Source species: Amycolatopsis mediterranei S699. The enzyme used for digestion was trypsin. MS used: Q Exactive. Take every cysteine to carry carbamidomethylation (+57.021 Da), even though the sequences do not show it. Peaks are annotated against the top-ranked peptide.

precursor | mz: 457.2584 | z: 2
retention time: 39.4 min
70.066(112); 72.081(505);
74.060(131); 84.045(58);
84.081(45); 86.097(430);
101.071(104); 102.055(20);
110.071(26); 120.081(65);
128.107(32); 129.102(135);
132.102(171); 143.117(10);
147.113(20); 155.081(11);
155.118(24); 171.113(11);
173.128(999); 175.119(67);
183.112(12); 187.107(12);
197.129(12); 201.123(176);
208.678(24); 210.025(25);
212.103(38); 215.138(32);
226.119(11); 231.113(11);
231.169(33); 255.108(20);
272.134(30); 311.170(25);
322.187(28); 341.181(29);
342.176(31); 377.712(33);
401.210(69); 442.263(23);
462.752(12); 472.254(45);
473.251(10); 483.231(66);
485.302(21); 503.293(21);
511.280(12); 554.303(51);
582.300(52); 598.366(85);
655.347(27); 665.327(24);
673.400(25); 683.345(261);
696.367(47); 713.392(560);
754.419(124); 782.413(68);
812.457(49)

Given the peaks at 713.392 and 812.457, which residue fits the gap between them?
Spacing 99.065 -> valine (V), residue mass 99.068.

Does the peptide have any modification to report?
Modifications to report: none.

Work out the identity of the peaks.
- 132.102: y1 +L
- 231.169: y2 +V
- 442.263: y4 +PN
- 598.366: y5 +R
- 713.392: y6 +D
- 812.457: y7 +V
- 201.123: b2 +TV
- 472.254: b4 +DR
- 683.345: b6 +PN
- 342.176: b6²⁺
- 782.413: b7 +V
- 696.367: y6-NH3
- 183.112: b2-H2O
- 74.060: a1
- 173.128: a2
- 655.347: a6
- 754.419: a7
- 212.103: PN internal
- 272.134: DR internal
- 311.170: PNV internal
- 483.231: DRPN internal
- 70.066: immonium P
- 72.081: immonium V
- 86.097: immonium L/I

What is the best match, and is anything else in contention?
TVDRPNVL (confidence 99%)

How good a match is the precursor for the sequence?
The error is -0.7 ppm relative to the theoretical m/z of 457.2587.

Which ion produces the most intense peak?
The m/z 173.128 peak is a2, meaning the first 2 residues (TV), charge 1+, minus CO.